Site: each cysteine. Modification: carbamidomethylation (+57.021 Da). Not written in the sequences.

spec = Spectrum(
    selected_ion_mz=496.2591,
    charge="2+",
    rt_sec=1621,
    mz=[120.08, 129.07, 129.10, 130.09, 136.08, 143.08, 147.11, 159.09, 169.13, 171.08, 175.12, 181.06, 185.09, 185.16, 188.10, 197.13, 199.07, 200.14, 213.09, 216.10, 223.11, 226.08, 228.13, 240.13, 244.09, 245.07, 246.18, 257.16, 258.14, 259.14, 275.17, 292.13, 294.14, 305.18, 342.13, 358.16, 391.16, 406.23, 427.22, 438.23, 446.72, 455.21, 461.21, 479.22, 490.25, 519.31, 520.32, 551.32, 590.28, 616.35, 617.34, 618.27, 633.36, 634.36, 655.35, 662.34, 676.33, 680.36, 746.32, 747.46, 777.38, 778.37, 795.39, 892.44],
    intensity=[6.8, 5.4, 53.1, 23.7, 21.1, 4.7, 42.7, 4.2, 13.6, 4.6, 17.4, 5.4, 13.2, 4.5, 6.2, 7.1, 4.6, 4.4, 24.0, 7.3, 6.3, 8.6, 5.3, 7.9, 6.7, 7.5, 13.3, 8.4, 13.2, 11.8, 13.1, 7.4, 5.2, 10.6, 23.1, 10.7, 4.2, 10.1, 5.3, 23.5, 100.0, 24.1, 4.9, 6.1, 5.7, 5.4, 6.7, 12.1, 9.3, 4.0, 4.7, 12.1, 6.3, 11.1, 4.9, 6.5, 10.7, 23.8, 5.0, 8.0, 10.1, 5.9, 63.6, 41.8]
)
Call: VPDELYQK
P(correct): 99%
PTMs: none
Elemental formula: C45H70N10O15
Calculated mass: 990.5022 Da
Cleavages seen: 7 of 7
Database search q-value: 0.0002
Precursor neutral mass: 990.504 Da
Matched peaks: 129.10 = y1-H2O, 130.09 = y1-NH3, 136.08 = imm(Y), 147.11 = y1, 169.13 = a2, 185.09 = int. PD-CO, 197.13 = b2, 213.09 = int. PD, 257.16 = y2-H2O, 258.14 = y2-NH3, 275.17 = y2, 292.13 = int. YQ, 294.14 = b3-H2O, 342.13 = int. PDE, 358.16 = int. DEL, 438.23 = y3, 446.72 = y7²⁺, 455.21 = int. PDEL, 551.32 = y4, 618.27 = int. PDELY, 680.36 = y5, 777.38 = y6-H2O, 778.37 = y6-NH3, 795.39 = y6, 892.44 = y7
Likely also present: ENLNLTGTK/2 at m/z 495.27, with 244.09 = b2, 305.18 = y3, 406.23 = y4, 519.31 = y5, 633.36 = y6

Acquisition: Experimental condition: organism: Metallosphaera javensis; material: whole cells; treatment: none (host monoculture). Proteolysis was carried out with trypsin. The measurements used Orbitrap Exploris 480 as the mass spectrometer and HCD for fragmentation.